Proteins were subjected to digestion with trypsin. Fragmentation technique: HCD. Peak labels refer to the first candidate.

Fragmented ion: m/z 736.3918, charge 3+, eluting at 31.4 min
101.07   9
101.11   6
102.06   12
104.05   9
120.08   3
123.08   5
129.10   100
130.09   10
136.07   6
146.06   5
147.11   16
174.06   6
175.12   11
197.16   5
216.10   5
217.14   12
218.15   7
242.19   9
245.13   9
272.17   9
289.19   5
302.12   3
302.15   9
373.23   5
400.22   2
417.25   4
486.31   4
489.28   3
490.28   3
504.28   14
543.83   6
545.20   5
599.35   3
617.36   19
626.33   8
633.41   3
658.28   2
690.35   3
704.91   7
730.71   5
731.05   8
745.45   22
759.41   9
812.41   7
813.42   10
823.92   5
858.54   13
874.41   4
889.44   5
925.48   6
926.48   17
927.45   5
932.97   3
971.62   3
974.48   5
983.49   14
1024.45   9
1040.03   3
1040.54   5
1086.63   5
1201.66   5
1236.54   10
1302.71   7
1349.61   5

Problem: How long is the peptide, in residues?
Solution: Residues: 20.

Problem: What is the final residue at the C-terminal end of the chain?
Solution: K = lysine.

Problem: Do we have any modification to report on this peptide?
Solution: No, there is none to report.

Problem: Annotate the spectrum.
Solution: 101.07: imm(Q), 101.11: a1, 102.06: imm(E), 104.05: imm(M), 129.10: y1-H2O, 130.09: y1-NH3, 147.11: y1, 216.10: SQ internal, 218.15: y2, 242.19: b2, 289.19: y3, 373.23: y7(2+), 400.22: y4-NH3, 417.25: y4, 486.31: y9(2+), 504.28: y5, 543.83: y10(2+), 599.35: y6-H2O, 617.36: y6, 690.35: b6, 730.71: parent-NH3(3+), 745.45: y7, 759.41: y14(2+), 823.92: y15(2+), 858.54: y8, 889.44: y16(2+), 932.97: y17(2+), 971.62: y9, 974.48: y18-H2O(2+), 983.49: y18(2+), 1040.03: y19(2+), 1040.54: y19(2+) 13C, 1086.63: y10, 1201.66: y11, 1236.54: b11, 1302.71: y12, 1349.61: b12

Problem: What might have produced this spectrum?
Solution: {"KLTSMESQTDDLIKLSQAAK": "firm"}

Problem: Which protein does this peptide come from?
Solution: Dynein axonemal intermediate chain 1 (DNAI1, Q9UI46), residues 265 to 284.

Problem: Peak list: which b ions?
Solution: b2, b6, b11 and b12.